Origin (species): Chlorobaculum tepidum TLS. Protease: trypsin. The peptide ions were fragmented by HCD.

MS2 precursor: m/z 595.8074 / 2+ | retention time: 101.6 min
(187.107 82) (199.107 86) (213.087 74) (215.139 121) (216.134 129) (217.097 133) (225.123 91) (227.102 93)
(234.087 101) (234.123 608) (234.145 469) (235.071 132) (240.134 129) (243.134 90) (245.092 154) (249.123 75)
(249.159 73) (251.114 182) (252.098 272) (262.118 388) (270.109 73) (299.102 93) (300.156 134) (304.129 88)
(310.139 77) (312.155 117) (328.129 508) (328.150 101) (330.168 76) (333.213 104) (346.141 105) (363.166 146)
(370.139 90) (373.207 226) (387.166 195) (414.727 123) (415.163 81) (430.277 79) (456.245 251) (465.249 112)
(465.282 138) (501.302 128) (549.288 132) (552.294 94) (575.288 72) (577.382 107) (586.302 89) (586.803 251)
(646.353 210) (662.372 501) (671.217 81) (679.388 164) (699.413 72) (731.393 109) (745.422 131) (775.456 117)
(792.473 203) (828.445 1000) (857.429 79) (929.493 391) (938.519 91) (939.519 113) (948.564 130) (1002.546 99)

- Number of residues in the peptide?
  Length: 10 residues.

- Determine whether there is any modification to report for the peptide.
  No, there is none to report.

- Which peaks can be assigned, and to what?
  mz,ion
373.207,y3 +PEK
501.302,y4 +K
731.393,y6 +TE
828.445,y7 +P
414.727,y7²⁺
929.493,y8 +T
465.249,y8²⁺
262.118,b2 +NF
363.166,b3 +T
456.245,y8-H2O²⁺
245.092,b2-NH3
346.141,b3-NH3
234.123,a2
586.803,prec-H2O²⁺
300.156,TPT internal
310.139,PTE-H2O internal
328.150,PTE internal

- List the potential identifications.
  1. NFTPTEKPEK, probability 99%